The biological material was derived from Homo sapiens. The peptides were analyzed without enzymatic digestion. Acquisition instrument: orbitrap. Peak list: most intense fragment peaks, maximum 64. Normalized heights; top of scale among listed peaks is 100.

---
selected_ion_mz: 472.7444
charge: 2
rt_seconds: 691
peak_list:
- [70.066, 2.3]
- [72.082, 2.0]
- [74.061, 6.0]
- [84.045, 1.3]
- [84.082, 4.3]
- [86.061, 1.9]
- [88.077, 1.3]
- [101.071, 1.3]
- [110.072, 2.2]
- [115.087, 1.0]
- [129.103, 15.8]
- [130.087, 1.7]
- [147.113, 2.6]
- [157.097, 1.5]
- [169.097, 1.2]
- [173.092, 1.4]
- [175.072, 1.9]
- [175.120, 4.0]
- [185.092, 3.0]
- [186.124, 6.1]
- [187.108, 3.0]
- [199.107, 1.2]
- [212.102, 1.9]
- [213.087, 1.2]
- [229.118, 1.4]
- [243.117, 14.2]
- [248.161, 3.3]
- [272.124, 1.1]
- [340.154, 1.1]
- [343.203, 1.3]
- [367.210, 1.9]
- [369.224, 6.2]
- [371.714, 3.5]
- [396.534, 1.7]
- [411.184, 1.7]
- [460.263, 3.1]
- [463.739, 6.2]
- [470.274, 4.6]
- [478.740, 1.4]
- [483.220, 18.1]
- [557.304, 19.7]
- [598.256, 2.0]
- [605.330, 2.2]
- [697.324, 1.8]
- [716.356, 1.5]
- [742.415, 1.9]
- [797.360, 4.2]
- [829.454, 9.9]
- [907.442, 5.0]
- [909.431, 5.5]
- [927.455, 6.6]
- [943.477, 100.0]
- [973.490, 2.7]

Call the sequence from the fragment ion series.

Neutral precursor mass: 943.474 Da, from m/z 472.7444 at charge 2+.

Series: y; read from: C-terminus; start: water plus a proton (19.018):
y1 175.120: +156.102 = R
y3 369.224: +194.104 = maybe P + P
y4 470.274: +101.050 = T
y5 557.304: +87.030 = S
y7 742.415: +185.111 = a gap consistent with G + K
y8 829.454: +87.039 = S
The whole peptide (MH+) lies 115.03 above the last y ion, matching D

What the steps support is DS(185.111 Da)ST(194.104 Da)R; they leave the rest open.

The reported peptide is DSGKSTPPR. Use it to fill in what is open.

- GK: calculated 185.116, observed 185.111
- PP: calculated 194.106, observed 194.104
Calculated mass 943.472 Da; observed 943.474 Da.

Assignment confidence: 99%
Peak annotations:
y5	557.30
y8	829.45
y3	369.22
precursor-H2O 2+	463.74
imm T	74.06
y4	470.27
imm K-NH3	84.08
y1	175.12
y7 2+	371.71
imm P	70.07
y7	742.42
a2	175.07
y6 2+	343.20